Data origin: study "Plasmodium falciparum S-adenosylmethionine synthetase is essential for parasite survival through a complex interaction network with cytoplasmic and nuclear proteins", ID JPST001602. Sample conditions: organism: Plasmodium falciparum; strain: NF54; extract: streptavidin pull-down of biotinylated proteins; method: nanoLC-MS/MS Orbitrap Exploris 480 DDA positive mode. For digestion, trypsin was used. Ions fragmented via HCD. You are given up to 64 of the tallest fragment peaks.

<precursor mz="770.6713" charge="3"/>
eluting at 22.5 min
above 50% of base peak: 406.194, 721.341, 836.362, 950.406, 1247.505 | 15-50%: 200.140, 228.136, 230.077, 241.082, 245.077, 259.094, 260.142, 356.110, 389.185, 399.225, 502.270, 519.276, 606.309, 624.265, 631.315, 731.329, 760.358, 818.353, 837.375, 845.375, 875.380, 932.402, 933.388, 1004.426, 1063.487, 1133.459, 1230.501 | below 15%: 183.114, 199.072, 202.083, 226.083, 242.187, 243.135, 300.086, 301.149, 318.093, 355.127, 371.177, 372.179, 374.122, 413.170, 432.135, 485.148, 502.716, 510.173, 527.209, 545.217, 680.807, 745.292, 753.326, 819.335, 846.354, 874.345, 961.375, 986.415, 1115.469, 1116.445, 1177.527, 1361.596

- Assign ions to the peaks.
  - y4, 406.194
- y5 +L, 519.276
- y6 +S, 606.309
- y7 +D, 721.341
- y8 +D, 836.362
- y9 +N, 950.406
- y10 +L, 1063.487
- y11 +N, 1177.527
- b2 +MK, 260.142
- b3 +E, 389.185
- b4 +L, 502.270
- b5 +E, 631.315
- b6 +E, 760.358
- b7 +D, 875.380
- b8 +E, 1004.426
- b8 2+, 502.716
- b9 +E, 1133.459
- b10 +N, 1247.505
- b10 2+, 624.265
- b11 2+ +L, 680.807
- y8-H2O, 818.353
- y8-NH3, 819.335
- y9-H2O, 932.402
- y9-NH3, 933.388
- b3-H2O, 371.177
- b8-H2O, 986.415
- b9-H2O, 1115.469
- b9-NH3, 1116.445
- int NL-CO, 200.140
- int ND-CO, 202.083
- int NL, 228.136
- int ND, 230.077
- int EE-H2O, 241.082
- int LK, 242.187
- int EL, 243.135
- int ED, 245.077
- int EE, 259.094
- int KGD, 301.149
- int DDS, 318.093
- int EED-H2O, 356.110
- int ELE, 372.179
- int EED, 374.122
- int NDDS, 432.135

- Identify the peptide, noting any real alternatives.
  MKELEEDEENLNDDSLKGDS (99%)

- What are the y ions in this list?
  y4, y5, y6, y7, y8, y9, y10 and y11.